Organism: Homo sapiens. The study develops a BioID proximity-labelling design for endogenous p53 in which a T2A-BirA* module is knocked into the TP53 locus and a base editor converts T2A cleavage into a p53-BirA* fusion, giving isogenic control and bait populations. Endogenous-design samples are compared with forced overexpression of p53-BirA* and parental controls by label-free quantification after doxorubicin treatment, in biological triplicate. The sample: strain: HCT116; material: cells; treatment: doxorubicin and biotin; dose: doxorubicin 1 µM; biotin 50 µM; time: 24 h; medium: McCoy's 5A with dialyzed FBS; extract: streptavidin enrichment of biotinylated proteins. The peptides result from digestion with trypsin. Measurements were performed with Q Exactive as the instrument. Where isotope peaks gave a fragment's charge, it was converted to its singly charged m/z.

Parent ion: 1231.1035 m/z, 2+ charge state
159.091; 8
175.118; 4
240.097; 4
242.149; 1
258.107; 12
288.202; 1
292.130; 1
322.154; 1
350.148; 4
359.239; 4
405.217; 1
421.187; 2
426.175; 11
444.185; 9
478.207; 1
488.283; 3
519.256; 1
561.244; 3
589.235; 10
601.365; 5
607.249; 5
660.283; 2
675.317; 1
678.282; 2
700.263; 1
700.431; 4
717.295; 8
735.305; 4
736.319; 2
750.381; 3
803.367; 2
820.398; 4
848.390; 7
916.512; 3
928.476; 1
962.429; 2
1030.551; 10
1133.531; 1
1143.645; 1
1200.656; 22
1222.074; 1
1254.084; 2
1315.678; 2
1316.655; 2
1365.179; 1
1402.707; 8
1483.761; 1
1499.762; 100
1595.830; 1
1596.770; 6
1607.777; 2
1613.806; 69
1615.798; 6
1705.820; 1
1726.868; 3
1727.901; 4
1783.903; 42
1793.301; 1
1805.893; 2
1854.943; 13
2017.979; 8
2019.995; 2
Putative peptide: EQWYAGINPSDGINSEVLEAIR
ID confidence: 0.99
Formula: C108H165N29O37 | Calculated monoisotopic mass: 2460.1921 Da | Error: +0.1 ppm | Cleavages seen: 18 of 21 | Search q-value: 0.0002 | Source protein: Mitotic interactor and substrate of PLK1 (MISP, Q8IVT2) | Stretches of unproven order: E1-Q2, G12-I13, S15-E16
Annotated peaks: 159.091 = imm. W; 175.118 = y1+; 240.097 = b2-H2O+; 242.149 = internal AGI; 258.107 = b2+; 288.202 = y2+; 292.130 = internal YAG; 322.154 = internal WY-CO; 350.148 = internal WY; 359.239 = y3+; 421.187 = internal WYA; 426.175 = b3-H2O+; 444.185 = b3+; 478.207 = internal QWY; 488.283 = y4+; 589.235 = b4-H2O+; 601.365 = y5+; 607.249 = b4+; 660.283 = b5-H2O+; 678.282 = b5+; 700.431 = y6+; 717.295 = b6-H2O+; 735.305 = b6+; 750.381 = y14++; 820.398 = a7+; 848.390 = b7+; 916.512 = y8+; 962.429 = b8+; 1030.551 = y9+; 1200.656 = y11+; 1315.678 = y12+; 1402.707 = y13+; 1499.762 = y14+; 1596.770 = y15-NH3+; 1613.806 = y15+; 1726.868 = y16+; 1783.903 = y17+; 1854.943 = y18+